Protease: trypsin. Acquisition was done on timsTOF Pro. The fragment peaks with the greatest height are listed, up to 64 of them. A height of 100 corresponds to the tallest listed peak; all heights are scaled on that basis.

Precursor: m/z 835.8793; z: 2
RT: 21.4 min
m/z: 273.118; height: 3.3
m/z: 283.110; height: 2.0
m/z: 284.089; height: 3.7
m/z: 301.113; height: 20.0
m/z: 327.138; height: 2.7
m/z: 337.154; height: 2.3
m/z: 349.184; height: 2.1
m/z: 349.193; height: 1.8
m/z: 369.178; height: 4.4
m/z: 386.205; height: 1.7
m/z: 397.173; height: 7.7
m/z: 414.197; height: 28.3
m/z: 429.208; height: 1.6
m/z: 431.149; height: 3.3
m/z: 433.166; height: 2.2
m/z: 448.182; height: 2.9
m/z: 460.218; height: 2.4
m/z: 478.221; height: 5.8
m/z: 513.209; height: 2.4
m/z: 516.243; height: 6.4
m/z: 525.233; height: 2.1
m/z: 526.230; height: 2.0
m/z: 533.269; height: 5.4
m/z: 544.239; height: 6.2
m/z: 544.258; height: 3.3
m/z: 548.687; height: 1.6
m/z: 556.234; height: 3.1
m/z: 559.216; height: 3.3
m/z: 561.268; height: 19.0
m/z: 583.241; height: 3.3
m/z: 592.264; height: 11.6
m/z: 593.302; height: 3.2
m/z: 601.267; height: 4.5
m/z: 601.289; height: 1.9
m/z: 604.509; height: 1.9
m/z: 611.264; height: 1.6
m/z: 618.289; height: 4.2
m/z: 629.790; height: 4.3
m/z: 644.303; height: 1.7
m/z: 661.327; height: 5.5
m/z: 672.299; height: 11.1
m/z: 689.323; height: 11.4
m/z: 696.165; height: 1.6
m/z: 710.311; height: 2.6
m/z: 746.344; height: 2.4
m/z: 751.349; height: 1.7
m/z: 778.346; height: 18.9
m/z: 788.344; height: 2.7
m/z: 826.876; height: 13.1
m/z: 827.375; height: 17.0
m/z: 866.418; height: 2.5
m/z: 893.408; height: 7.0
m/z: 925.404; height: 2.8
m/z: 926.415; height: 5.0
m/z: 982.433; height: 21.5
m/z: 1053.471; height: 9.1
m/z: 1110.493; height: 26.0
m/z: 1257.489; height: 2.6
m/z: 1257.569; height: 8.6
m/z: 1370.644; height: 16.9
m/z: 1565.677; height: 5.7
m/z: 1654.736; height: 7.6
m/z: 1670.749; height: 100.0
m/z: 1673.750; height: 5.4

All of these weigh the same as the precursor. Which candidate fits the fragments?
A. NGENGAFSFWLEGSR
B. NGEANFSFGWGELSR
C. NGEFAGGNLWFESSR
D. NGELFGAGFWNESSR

D = NGELFGAGFWNESSR.

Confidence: confident
Labelled peaks:
349.184	y3
478.221	y4
592.264	y5
778.346	y6
925.404	y7
982.433	y8
1053.471	y9
1110.493	y10
1257.569	y11
1370.644	y12
301.113	b3
414.197	b4
561.268	b5
618.289	b6
689.323	b7
746.344	b8
893.408	b9
460.218	y4-H2O
284.089	b3-NH3
397.173	b4-NH3
544.239	b5-NH3
601.267	b6-NH3
672.299	b7-NH3
273.118	a3
386.205	a4
533.269	a5
661.327	a7
826.876	parent-H2O^2
827.375	parent-NH3^2
1670.749	parent